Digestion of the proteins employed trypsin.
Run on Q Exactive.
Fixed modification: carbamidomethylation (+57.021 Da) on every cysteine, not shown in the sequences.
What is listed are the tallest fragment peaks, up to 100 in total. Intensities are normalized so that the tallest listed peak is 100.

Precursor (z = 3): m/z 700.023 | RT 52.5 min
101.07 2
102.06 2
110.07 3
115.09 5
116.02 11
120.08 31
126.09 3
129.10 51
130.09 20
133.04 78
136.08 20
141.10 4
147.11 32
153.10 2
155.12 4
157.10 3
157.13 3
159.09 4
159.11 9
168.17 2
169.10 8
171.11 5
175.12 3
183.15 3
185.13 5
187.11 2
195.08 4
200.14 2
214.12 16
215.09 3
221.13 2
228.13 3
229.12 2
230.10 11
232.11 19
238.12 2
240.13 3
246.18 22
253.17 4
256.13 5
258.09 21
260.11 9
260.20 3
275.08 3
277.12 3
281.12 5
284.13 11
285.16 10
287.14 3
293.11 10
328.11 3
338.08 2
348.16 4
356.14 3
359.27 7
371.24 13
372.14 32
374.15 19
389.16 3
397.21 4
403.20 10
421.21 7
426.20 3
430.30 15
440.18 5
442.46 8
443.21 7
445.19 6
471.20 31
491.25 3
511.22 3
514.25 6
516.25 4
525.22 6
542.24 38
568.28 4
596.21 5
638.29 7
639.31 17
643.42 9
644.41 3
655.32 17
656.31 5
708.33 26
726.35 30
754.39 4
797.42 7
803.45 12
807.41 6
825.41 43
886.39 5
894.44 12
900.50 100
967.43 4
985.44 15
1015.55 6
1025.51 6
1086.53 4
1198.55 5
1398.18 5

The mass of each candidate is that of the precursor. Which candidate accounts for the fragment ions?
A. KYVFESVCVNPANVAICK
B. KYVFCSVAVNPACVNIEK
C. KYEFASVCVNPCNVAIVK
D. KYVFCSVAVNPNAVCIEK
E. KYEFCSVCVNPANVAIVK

C fits best. A count of matched b and y ions gives 2 for A, 1 for B, 14 for C, 1 for D and 7 for E.

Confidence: firm, 99%
Peak labels: 102.06 imm(E) | 120.08 imm(F) | 129.10 y1-18 | 130.09 y1-17 | 133.04 imm(C(cam)) | 136.08 imm(Y) | 147.11 y1 | 157.13 int(AI-28) | 159.11 int(SV-28) | 169.10 int(SV-18) | 171.11 int(VA) | 185.13 int(AI) | 187.11 int(SV) | 214.12 int(VN) | 230.10 int(PC-28) | 232.11 int(VC-28) | 246.18 y2 | 258.09 int(PC) | 260.11 int(VC) | 275.08 int(CN) | 277.12 int(EF) | 285.16 int(NVA) | 293.11 int(YE) | 348.16 int(EFA) | 359.27 y3 | 372.14 int(NPC) | 374.15 int(CVN) | 403.20 b3-18 | 421.21 b3 | 430.30 y4 | 440.18 int(YEF) | 445.19 int(CNVA) | 471.20 int(CVNP) | 511.22 int(YEFA) | 542.24 int(PCNVA) | 568.28 b4 | 639.31 b5 | 643.42 y6 | 655.32 int(PCNVAI) | 708.33 b6-18 | 726.35 b6 | 797.42 a7 | 803.45 y7 | 807.41 b7-18 | 825.41 b7 | 900.50 y8 | 967.43 b8-18 | 985.44 b8 | 1198.55 b10